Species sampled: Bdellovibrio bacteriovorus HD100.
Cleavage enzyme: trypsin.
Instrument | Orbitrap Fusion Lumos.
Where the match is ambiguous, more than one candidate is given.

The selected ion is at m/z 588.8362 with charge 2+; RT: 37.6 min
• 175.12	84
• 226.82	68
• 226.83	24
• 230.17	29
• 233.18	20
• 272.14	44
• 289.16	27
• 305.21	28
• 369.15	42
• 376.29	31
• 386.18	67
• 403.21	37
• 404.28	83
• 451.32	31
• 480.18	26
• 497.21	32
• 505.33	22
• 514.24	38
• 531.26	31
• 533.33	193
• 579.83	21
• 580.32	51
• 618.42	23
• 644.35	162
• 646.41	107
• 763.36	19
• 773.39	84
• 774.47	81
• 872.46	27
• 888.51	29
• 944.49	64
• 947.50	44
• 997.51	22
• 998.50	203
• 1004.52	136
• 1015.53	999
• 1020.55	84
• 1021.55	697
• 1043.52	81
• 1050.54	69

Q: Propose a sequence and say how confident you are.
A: (tmtpro)-VEIQNNR, confident, 99%

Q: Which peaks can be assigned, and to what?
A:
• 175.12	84 y1
• 226.82	68 unknown
• 226.83	24 unknown
• 230.17	29 unknown
• 233.18	20 unknown
• 272.14	44 y2-NH3
• 289.16	27 y2
• 305.21	28 whole tag
• 369.15	42 unknown
• 376.29	31 a1
• 386.18	67 y3-NH3
• 403.21	37 y3
• 404.28	83 b1
• 451.32	31 unknown
• 480.18	26 unknown
• 497.21	32 unknown
• 505.33	22 a2
• 514.24	38 y4-NH3
• 531.26	31 y4
• 533.33	193 b2
• 579.83	21 parent-H2O²⁺
• 580.32	51 parent-NH3²⁺
• 618.42	23 a3
• 644.35	162 y5
• 646.41	107 b3
• 763.36	19 unknown
• 773.39	84 y6
• 774.47	81 b4
• 872.46	27 unknown
• 888.51	29 b5
• 944.49	64 unknown
• 947.50	44 unknown
• 997.51	22 unknown
• 998.50	203 unknown
• 1004.52	136 unknown
• 1015.53	999 unknown
• 1020.55	84 unknown
• 1021.55	697 unknown
• 1043.52	81 unknown
• 1050.54	69 unknown